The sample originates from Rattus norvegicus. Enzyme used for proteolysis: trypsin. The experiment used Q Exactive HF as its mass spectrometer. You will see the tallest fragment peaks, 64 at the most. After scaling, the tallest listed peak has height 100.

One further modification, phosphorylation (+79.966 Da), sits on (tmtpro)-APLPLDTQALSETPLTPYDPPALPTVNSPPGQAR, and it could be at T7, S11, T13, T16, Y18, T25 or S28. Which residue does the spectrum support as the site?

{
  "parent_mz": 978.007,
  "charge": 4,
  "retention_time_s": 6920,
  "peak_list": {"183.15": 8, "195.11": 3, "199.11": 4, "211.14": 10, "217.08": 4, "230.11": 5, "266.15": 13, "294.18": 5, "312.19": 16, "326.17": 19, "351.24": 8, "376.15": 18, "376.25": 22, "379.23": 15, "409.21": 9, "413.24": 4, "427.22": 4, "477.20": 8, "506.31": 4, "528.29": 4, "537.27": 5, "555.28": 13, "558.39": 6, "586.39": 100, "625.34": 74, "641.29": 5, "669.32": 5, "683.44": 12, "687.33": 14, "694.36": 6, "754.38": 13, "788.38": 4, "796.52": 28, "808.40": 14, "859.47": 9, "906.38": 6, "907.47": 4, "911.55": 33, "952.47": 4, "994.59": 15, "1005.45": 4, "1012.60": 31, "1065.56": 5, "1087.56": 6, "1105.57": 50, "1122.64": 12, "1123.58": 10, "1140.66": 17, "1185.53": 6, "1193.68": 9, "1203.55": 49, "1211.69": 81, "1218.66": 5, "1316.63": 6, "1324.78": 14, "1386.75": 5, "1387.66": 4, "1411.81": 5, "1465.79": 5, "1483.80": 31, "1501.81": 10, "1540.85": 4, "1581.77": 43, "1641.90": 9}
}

The peptide is (tmtpro)-APLPLDTQALSETPLTPYDPPALPTVNS(ph)PPGQAR; the site is S28. It is S28, and not T25, that fits y(8) at 906.38 and y(9) at 1005.45. Take y(8) at 906.38, y(11) at 1203.55 and y(15) at 1581.77: this evidence fits S28 and not Y18. Take y(8) at 906.38, y(11) at 1203.55 and y(15) at 1581.77: this evidence fits S28 and not T16.

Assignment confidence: confident
Fragment assignments: 586.39: b(3), 1211.69: b(9), 625.34: y(6), 1105.57: y(11)-H3PO4, 1203.55: y(11), 1581.77: y(15), 911.55: b(6), 1012.60: b(7), 1483.80: y(15)-H3PO4, 796.52: b(5), 376.25: b(1), 326.17: internal PLD, 376.15: internal PYD, 1140.66: b(8), 312.19: internal TPL, 379.23: internal PPAL, 994.59: b(7)-H2O, 808.40: y(8)-H3PO4, 1324.78: b(10), 687.33: internal PLTPYD, 266.15: internal PPA, 555.28: internal PLDTQ, 683.44: b(4), 1122.64: b(8)-H2O, 211.14: internal PL, 1193.68: b(9)-H2O, 1641.90: b(13), 477.20: internal TPYD, 183.15: internal PL-CO, 906.38: y(8), 694.36: y(7)-H3PO4, 1185.53: y(11)-H2O, 1316.63: y(12), 558.39: a(3), 294.18: internal TPL-H2O, 1411.81: b(11), 1218.66: y(12)-H3PO4, 230.11: internal TQ, 1386.75: y(14)-H3PO4, 641.29: internal PYDPPA, 907.47: y(9)-H3PO4, 413.24: internal TPLT, 528.29: y(5), 199.11: internal TP, 217.08: internal DT, 1540.85: b(12), 1005.45: y(9), 427.22: internal PLDT, 195.11: internal PP